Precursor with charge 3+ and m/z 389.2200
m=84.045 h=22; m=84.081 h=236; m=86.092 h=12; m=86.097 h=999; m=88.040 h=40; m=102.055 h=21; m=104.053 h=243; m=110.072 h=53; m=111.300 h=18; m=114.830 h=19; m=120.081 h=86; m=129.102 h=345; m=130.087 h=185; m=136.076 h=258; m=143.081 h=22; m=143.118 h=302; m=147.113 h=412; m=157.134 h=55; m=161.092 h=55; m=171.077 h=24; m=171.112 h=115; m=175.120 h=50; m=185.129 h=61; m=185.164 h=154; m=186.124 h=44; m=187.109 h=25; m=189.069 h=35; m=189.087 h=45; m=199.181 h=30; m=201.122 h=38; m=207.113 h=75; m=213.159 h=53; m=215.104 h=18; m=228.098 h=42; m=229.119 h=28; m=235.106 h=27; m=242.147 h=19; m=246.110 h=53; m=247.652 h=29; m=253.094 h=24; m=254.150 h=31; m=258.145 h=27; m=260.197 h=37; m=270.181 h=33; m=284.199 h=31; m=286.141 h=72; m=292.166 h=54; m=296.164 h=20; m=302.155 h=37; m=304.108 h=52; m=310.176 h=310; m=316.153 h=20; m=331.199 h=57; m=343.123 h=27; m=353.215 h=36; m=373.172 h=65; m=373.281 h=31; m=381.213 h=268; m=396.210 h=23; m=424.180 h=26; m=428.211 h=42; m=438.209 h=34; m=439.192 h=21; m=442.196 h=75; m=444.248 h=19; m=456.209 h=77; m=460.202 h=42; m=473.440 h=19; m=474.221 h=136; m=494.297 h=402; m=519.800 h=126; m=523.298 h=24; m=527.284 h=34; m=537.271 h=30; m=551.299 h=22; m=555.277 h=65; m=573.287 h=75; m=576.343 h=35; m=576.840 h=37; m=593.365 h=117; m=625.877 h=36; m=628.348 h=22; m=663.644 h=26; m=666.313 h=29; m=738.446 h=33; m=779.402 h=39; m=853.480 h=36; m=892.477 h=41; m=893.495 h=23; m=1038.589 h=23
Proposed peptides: {"TSGIDVVLAYK": 0.99}
PTMs: none; Elemental formula: C53H88N12O17; Monoisotopic mass: 1164.6390 Da; Mass error: -0.7 ppm; Cleavages seen: 8 of 10; Order not fixed by the main ion series: T1-S2, I4-D5
Ions assigned:
ion	m/z
imm. K-NH3	84.081
imm. L/I	86.097
imm. D	88.040
y1-H2O	129.102
y1-NH3	130.087
imm. Y	136.076
GI-CO internal	143.118
y1	147.113
LA-CO internal	157.134
a2	161.092
b2-H2O	171.077
GI internal	171.112
LA internal	185.129
VL-CO internal	185.164
DV-CO internal	187.109
b2	189.087
ID-CO internal	201.122
AY-CO internal	207.113
VL internal	213.159
DV internal	215.104
b3-H2O	228.098
ID internal	229.119
AY internal	235.106
b3	246.110
y4^2	247.652
SGI internal	258.145
VLA internal	284.199
GID internal	286.141
y2-H2O	292.166
y2	310.176
SGID internal	373.172
y3	381.213
b5-H2O	456.209
b5	474.221
y4	494.297
b6-H2O	555.277
b6	573.287
y5-NH3	576.343
y5	593.365
Likely also present: MGLVIGKDHIDLLK, 4+, precursor 388.73. Ions: b2 189.069, y2 260.197, b3 302.155, y3 373.281, y6 738.446, y7 853.480, y9 1038.589

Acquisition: Organism of origin: Maribacter sp. MAR_2009_72. Enzyme used for proteolysis: trypsin. Spectra were recorded on Q Exactive HF using HCD fragmentation.